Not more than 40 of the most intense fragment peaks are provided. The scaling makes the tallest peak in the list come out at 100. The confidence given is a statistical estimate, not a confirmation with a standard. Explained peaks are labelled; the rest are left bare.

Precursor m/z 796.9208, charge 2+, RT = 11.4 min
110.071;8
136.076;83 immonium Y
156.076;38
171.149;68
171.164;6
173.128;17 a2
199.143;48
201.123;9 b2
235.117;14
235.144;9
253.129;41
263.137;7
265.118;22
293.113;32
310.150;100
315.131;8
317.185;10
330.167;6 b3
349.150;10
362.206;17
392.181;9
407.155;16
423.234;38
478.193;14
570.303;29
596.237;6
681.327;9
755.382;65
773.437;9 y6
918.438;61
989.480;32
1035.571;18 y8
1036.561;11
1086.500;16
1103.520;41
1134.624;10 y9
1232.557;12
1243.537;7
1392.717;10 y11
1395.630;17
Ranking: {"TVEEVYVEMLKPR": 0.90}
Formula: C71H117N17O22S | Calculated mass: 1591.8280 Da | Precursor mass error: -0.6 ppm | Observed mass: 1591.827 Da

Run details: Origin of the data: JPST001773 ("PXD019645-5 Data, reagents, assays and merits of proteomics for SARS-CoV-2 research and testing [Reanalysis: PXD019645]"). Digest: trypsin. The instrument was Orbitrap Fusion Lumos.